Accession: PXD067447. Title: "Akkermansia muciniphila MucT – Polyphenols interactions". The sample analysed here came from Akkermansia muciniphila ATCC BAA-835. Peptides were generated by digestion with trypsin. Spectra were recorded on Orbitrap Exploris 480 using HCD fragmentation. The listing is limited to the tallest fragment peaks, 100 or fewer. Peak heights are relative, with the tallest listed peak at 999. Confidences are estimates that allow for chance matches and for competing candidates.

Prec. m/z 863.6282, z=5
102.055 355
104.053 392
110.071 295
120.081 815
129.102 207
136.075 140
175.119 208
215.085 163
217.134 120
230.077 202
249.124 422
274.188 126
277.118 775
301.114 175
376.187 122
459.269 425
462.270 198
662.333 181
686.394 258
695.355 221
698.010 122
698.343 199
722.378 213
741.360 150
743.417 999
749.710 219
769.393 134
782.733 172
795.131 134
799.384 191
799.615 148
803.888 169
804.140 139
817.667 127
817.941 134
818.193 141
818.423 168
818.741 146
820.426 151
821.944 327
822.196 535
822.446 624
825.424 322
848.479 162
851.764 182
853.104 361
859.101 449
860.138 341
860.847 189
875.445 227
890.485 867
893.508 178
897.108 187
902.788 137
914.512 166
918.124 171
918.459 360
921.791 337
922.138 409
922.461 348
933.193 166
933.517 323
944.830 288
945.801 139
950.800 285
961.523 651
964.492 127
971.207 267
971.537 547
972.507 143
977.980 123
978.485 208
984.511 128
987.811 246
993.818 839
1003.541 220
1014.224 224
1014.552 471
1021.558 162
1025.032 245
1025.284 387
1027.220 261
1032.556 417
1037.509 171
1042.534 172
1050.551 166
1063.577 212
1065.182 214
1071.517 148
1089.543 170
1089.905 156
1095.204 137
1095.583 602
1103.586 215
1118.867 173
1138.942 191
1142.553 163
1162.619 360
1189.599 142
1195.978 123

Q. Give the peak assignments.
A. y1 +R (175.12), y2 +V (274.19), y4 +GQ (459.27), y6 +NI (686.39), y7 +G (743.42), y8 +F (890.49), y9 +A (961.52), y10 +A (1032.56), b16(2+) (964.49), b17(3+) +G (662.33), b18(2+) +V (1042.53), b18(3+) (695.36), b19(3+) +Y (749.71), b20(3+) +V (782.73), b22(3+) +GA (825.42), b23(3+) +T (859.10), b24(3+) +M (902.79), b25(3+) +G (921.79), b26(3+) +S (950.80), b27(3+) +E (993.82), E immonium (102.06), M immonium (104.05), H immonium (110.07), F immonium (120.08), Y immonium (136.08)

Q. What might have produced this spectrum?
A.
1. RATTMPLVFQSRDWTHGVYVGATMGSEMTAAAFGNIGQVR (confident, 99%)

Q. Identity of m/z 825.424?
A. The ion b22(3+) gives the peak at m/z 825.424; it corresponds to the first 22 residues (RATTMPLVFQSRDWTHGVYVGA), charge 3+.

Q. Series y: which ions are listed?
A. y1, y2, y4, y6, y7, y8, y9 and y10.